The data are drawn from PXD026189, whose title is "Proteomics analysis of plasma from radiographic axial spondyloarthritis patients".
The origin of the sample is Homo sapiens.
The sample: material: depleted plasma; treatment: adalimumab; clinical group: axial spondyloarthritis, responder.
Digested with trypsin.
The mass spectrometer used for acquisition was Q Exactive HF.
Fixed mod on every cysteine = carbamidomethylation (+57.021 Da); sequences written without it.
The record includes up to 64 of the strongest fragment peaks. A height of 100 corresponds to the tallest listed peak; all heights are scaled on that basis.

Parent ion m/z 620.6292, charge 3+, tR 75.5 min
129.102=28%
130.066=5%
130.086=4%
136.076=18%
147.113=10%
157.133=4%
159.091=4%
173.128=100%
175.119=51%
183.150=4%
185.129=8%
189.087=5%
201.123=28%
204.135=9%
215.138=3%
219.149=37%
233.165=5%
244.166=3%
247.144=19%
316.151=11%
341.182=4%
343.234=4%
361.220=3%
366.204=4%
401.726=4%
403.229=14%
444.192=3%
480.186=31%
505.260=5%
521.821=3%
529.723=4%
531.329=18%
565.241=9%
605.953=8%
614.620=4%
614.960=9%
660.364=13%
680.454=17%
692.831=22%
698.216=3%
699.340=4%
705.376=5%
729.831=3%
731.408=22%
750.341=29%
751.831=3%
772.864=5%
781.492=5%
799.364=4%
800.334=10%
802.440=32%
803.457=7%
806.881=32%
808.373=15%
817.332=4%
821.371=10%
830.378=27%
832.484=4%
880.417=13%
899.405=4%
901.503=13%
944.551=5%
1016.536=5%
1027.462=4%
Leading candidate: SLDFTELDVAAEKIDR plus a calcium ion in place of two protons (+37.947 Da), site not determined (good)
Organism: Homo sapiens
Neutral mass: 1858.866 Da
Assignments: {"175.12": "y(1)+", "403.23": "y(3)+", "531.33": "y(4)+", "660.36": "y(5)+", "731.41": "y(6)+", "366.20": "y(6)++", "802.44": "y(7)+", "401.73": "y(7)++", "901.50": "y(8)+", "1016.54": "y(9)+", "699.34": "y(12)++", "772.86": "y(13)++", "830.38": "y(14)++", "201.12": "b(2)+", "316.15": "b(3)+", "821.37": "y(14)-H2O++", "173.13": "a(2)+", "614.62": "precursor-H2O+++", "614.96": "precursor-NH3+++"}